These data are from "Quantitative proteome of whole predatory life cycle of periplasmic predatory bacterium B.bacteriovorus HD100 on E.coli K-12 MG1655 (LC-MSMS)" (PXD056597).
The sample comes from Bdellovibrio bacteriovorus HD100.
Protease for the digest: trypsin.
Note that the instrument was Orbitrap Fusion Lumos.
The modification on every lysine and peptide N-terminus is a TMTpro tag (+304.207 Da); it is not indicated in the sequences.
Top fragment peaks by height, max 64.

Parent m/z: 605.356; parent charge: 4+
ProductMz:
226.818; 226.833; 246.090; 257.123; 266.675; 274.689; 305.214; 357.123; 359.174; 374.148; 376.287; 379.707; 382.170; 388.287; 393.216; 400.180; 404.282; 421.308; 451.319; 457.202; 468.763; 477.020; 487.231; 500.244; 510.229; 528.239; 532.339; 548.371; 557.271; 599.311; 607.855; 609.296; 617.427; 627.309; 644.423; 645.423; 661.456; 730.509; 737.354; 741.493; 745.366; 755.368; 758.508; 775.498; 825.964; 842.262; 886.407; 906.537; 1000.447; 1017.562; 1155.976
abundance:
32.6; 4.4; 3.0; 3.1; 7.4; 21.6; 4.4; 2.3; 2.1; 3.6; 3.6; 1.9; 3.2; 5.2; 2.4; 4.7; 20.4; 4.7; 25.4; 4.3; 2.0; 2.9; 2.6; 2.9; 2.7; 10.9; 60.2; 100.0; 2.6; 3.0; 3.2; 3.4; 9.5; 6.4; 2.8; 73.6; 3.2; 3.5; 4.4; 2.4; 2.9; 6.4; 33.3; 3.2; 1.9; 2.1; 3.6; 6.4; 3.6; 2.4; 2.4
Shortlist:
#1 VQLIPSSQGAVQMNLPK	0.99
Mods: only the fixed ones; Molecular formula: C95[13C]14H186N24[15N]4O30S; Theoretical neutral mass: 2417.3961 Da; Share of listed intensity explained: 77%; Bonds covered: 9 of 16; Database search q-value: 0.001; Organism: Bdellovibrio bacteriovorus; Precursor neutral mass: 2417.395 Da
Assignments: internal MN 246.090 | internal QGA 257.123 | y2(2+) 274.689 | cleaved tag 305.214 | internal VQM 359.174 | internal QMN 374.148 | a1 376.287 | internal PSSQ 400.180 | b1 404.282 | y1 451.319 | internal PSSQG 457.202 | internal QMNL 487.231 | internal PSSQGA 528.239 | b2 532.339 | y2 548.371 | a3 617.427 | y3-17 644.423 | b3 645.423 | y3 661.456 | a4 730.509 | b4 758.508 | y4 775.498 | y5 906.537 | y6-17 1017.562